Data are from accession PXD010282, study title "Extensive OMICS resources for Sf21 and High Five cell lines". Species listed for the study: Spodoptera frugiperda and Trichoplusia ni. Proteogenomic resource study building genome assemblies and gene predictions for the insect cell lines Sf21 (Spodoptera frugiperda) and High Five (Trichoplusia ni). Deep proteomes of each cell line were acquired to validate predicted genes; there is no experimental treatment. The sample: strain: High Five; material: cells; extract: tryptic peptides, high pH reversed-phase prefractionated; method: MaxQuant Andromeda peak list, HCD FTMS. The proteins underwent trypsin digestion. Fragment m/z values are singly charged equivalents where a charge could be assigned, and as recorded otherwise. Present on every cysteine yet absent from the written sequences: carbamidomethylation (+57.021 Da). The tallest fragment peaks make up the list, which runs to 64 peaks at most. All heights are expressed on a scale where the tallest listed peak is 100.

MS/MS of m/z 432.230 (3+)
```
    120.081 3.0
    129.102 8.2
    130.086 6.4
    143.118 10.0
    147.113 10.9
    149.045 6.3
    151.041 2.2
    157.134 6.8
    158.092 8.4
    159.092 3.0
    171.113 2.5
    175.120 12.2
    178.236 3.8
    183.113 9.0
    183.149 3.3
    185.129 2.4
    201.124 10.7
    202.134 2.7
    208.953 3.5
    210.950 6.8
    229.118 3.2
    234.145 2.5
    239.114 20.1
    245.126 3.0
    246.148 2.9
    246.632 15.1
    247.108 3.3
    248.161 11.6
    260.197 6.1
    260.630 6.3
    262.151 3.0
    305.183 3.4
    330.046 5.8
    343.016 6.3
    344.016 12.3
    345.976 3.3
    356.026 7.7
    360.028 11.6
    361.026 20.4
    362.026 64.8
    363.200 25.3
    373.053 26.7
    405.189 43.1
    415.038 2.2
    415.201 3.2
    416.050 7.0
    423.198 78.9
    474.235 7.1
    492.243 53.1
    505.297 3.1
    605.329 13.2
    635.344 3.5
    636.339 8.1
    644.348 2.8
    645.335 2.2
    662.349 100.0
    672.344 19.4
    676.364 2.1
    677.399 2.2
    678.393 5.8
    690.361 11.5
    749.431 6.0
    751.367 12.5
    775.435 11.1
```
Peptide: HTPSPLGLETSR
Estimated confidence: very high, 99%
Other possibilities: none in contention
PTMs: none | Elemental formula: C55H91N17O19 | Calculated mass: 1293.6677 Da | Explained intensity: 55% | Bond coverage: 9 of 11 | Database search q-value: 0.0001 | From protein: Centromere-associated protein E-like isoform X1 (LOC113507252, A0A7E5X0I2) | Position in protein: 2782-2793 | Neutral mass: 1293.668 Da | Stretches of unproven order: H1-T2, P3-S4
Peak assignments:
- LG-CO internal, 143.118
- y1-NH3, 158.092
- LG internal, 171.113
- y1, 175.120
- b2, 239.114
- y2-NH3, 245.126
- b5^2, 260.630
- y2, 262.151
- y3, 363.200
- b4-H2O, 405.189
- b4, 423.198
- y4-H2O, 474.235
- y4, 492.243
- y5, 605.329
- y6-H2O, 644.348
- y6, 662.349
- b7-H2O, 672.344
- b7, 690.361
- y7, 775.435